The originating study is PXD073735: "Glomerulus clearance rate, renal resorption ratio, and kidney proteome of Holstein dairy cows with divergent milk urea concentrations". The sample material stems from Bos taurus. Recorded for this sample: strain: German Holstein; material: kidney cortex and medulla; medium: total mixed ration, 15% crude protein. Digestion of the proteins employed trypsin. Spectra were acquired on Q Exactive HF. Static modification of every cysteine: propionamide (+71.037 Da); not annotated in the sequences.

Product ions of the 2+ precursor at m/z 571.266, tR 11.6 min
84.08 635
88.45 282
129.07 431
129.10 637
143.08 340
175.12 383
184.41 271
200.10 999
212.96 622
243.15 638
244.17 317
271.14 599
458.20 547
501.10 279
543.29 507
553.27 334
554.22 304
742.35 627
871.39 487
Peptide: GAAAEGDPGGPSR - highly likely, 90%
PTMs: none
Calculated mass: 1140.5160 Da
Share of listed intensity explained: 56%
Backbone bonds with an ion: 5 of 12
Organism: Bos taurus
Observed mass: 1140.517 Da
Order not shown by the fragments: G1-A2, G6-S12
Ion assignments: 129.07: b2; 143.08: internal AA; 175.12: y1; 200.10: b3; 243.15: a4; 271.14: b4; 553.27: y6-NH3; 554.22: b7-H2O; 742.35: y8; 871.39: y9